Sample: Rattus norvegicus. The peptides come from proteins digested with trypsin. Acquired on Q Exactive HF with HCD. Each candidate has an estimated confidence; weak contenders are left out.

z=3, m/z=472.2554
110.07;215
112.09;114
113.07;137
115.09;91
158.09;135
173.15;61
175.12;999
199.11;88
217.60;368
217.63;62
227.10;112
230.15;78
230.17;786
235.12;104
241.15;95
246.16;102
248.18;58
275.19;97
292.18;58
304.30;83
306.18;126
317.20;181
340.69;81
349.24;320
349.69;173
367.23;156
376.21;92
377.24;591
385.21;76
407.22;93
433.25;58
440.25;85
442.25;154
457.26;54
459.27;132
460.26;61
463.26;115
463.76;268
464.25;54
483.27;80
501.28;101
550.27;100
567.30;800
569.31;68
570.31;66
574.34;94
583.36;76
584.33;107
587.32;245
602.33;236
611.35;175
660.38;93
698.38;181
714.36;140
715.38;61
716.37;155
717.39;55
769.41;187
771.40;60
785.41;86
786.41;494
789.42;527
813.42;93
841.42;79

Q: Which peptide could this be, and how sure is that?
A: [TMT6plex]-SPSTPEQGVQR, probability 0.99

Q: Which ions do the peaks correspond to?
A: {"112.09": "immonium R-NH3", "158.09": "y1-NH3", "175.12": "y1", "230.17": "intact tag", "317.20": "b1", "407.22": "y7^2", "459.27": "y4", "483.27": "b3-H2O", "501.28": "b3", "570.31": "y5-NH3", "574.34": "a4", "584.33": "b4-H2O", "587.32": "y5", "602.33": "b4", "716.37": "y6", "813.42": "y7"}

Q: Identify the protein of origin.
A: GRAM domain containing 1B (Gramd1b, A0ABK0LIC7), residues 197 to 207.